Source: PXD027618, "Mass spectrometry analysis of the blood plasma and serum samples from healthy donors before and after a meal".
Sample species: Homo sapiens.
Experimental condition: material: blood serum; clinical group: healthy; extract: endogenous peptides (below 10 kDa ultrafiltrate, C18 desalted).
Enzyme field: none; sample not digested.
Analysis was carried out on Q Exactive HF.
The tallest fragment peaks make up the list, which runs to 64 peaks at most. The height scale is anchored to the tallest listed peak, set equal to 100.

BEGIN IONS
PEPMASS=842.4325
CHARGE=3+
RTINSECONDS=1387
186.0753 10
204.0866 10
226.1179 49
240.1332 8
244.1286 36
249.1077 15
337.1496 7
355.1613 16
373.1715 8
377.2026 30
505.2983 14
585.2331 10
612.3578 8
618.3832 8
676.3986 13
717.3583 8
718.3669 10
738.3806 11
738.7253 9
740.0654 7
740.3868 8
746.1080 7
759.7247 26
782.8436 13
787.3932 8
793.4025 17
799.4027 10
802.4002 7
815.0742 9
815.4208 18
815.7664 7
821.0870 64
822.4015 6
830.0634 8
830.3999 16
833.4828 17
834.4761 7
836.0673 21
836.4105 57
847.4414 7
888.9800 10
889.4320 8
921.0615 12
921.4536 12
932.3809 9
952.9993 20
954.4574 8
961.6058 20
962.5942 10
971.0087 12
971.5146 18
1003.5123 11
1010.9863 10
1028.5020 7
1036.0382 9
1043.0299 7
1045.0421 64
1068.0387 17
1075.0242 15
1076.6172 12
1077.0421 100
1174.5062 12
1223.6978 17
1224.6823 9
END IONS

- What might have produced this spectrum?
  * [Acetyl]-SDKPDM[Oxidation]AEIEKFDKSKLKKTE (confidence 0.98)

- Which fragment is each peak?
  249.11 (y2); 355.16 (b3-H2O); 373.17 (b3); 377.20 (y3); 505.30 (y4); 612.36 (y10++); 618.38 (y5); 676.40 (y11++); 782.84 (b13++); 888.98 (y15-NH3++); 932.38 (b8); 954.46 (b16++); 961.61 (y8); 971.01 (y16++); 971.51 (y16++ isotope); 1010.99 (b17++); 1068.04 (y18-H2O++); 1076.62 (y9); 1077.04 (y18++); 1174.51 (b10); 1223.70 (y10)

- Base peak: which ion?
  Peak at m/z 1077.0421, assigned y18++: the last 18 residues (PDMAEIEKFDKSKLKKTE), charge 2+.

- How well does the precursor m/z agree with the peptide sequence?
  The theoretical value, m/z 842.4316, yields a relative error of +1.0 ppm.

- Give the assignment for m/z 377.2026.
  The ion y3 gives the peak at m/z 377.2026; it corresponds to the last 3 residues (KTE), charge 1+.

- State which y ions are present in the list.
  y2, y3, y4, y5, y8, y9, y10, y11, y16 and y18.